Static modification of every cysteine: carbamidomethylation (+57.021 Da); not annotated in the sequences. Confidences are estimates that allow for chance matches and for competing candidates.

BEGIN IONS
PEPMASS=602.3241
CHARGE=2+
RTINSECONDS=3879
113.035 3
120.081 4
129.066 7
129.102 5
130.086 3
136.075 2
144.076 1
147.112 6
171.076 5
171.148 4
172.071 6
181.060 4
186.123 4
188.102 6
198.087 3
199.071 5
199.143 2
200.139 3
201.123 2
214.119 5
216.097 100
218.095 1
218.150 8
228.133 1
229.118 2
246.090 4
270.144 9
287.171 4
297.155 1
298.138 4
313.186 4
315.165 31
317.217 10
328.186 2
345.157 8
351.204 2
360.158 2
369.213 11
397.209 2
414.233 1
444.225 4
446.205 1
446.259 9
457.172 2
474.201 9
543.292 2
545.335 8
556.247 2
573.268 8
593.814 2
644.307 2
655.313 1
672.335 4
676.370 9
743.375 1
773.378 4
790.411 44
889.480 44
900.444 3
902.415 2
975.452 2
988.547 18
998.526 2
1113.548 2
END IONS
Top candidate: TNVVNMVEVAK (prob. 99%)
Modified residues: none; Mass error: +0.6 ppm; Intensity explained: 79%; Cleavages seen: 8 of 10; Taxon: Marchantia polymorpha; Observed mass: 1202.634 Da
Assignments: 129.10 (y1-18), 130.09 (y1-17), 147.11 (y1), 171.15 (internal VV-28), 186.12 (internal NV-28), 188.10 (a2), 198.09 (b2-18), 199.07 (b2-17), 199.14 (internal VV), 200.14 (y2-18), 201.12 (y2-17), 214.12 (internal NV), 216.10 (b2), 218.10 (internal NM-28), 218.15 (y2), 229.12 (internal VE), 246.09 (internal NM), 287.17 (a3), 297.16 (b3-18), 298.14 (b3-17), 313.19 (internal NVV), 315.17 (b3), 317.22 (y3), 328.19 (internal VEV), 345.16 (internal VNM), 360.16 (internal MVE), 397.21 (b4-17), 414.23 (b4), 444.23 (internal VVNM), 446.26 (y4), 474.20 (internal NMVE), 593.81 (p-17^2+), 676.37 (y6), 773.38 (y7-17), 790.41 (y7), 889.48 (y8), 988.55 (y9)

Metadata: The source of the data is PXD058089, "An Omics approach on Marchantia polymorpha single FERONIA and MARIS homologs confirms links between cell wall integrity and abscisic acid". Species sampled: Marchantia polymorpha. Experimental condition: run type: fraction series; material: thallus with rhizoids; pooled conditions: Tak-1, Tak-2, Mpfer-1, Mpmri-1; extract: strong cation exchange fractionation; fraction: SCX fraction 5. Digest: trypsin. Mass spectrometer Q Exactive Plus, fragmentation HCD.